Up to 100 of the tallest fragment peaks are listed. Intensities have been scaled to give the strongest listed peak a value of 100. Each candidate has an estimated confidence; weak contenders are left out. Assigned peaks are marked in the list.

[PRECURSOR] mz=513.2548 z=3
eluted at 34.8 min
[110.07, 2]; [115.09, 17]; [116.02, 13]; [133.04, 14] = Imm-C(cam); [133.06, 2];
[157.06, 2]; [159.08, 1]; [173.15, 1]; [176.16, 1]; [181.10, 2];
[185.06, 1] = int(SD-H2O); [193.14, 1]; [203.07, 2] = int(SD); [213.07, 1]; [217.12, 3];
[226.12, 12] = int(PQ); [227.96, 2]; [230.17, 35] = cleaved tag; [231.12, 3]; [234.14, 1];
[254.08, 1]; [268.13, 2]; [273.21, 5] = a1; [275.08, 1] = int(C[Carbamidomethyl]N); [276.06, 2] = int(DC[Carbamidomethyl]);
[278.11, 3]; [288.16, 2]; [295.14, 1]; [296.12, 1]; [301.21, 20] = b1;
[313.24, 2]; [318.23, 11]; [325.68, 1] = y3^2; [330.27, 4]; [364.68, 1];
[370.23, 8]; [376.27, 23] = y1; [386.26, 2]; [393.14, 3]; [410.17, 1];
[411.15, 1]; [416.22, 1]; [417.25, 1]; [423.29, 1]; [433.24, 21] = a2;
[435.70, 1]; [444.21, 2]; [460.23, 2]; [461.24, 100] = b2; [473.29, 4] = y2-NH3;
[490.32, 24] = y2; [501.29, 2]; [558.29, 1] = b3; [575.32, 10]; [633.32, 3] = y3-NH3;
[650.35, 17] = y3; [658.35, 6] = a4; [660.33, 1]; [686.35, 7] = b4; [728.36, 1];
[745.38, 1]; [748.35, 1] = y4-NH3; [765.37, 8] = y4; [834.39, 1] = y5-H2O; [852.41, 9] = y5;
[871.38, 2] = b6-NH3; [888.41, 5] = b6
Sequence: [TMT6plex]-AC[Carbamidomethyl]PQSDC[Carbamidomethyl]NK[TMT6plex] 0.99
Modified residues: a TMT 6/10/11-plex tag on the N-terminus, carbamidomethylation on C2, carbamidomethylation on C7 and a TMT 6/10/11-plex tag on K9; Calculated monoisotopic mass: 1536.7430 Da; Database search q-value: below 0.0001; From protein: Replication protein A 70 kDa DNA-binding subunit (RPA1, Q24492); Protein positions: 463-471; Protein's organism: Drosophila melanogaster; Observed mass: 1536.743 Da; Residues whose order the peaks leave open: none

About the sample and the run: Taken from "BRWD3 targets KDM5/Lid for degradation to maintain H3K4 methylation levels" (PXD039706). Sample organism: Drosophila melanogaster. The sample: material: embryos; time: 18-24 h after egg laying; extract: anti-HA immunoprecipitation; mixed conditions: BRWD3-HA IP and Oregon-R control IP, 3 replicates each. The protease used was trypsin. Data were collected with HCD fragmentation on Orbitrap Fusion.